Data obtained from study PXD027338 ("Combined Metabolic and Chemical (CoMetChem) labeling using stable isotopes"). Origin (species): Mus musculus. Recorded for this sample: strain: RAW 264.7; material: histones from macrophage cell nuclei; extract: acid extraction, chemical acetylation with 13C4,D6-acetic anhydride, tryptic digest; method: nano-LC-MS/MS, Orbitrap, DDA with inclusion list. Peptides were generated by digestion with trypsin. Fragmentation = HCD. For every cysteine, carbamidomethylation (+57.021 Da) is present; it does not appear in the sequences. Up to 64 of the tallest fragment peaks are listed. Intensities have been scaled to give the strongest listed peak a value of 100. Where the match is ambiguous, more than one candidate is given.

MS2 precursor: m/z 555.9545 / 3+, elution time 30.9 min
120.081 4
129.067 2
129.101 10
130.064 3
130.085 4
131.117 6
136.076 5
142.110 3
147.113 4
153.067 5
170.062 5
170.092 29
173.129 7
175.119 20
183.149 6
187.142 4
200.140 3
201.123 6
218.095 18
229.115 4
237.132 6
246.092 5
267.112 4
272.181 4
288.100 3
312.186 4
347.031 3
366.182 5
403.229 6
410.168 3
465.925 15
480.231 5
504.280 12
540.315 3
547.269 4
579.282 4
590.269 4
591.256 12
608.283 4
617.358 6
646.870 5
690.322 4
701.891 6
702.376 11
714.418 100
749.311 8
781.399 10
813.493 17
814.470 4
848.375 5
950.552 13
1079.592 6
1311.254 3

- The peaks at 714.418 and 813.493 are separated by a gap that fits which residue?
  The spacing comes out at 99.075. That corresponds to valine (V), residue mass 99.068.

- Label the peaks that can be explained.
  175.119	y1
403.229	y3
504.280	y4
617.358	y5
714.418	y6
813.493	y7
950.552	y8
1079.592	y9
246.092	b2
701.891	y12-H2O++
702.376	y12-NH3++
218.095	a2
267.112	int. EH
366.182	int. VEH

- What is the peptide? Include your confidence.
  NMQNVEHVPLTLDR
Certainty: confident, 99%
Alternatives: -

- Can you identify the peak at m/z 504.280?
  m/z 504.280 = y4; the last 4 residues (TLDR), charge 1+.

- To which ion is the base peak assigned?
  That peak, m/z 714.418, is y6: the last 6 residues (PLTLDR), charge 1+.

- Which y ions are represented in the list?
  y1, y3, y4, y5, y6, y7, y8 and y9.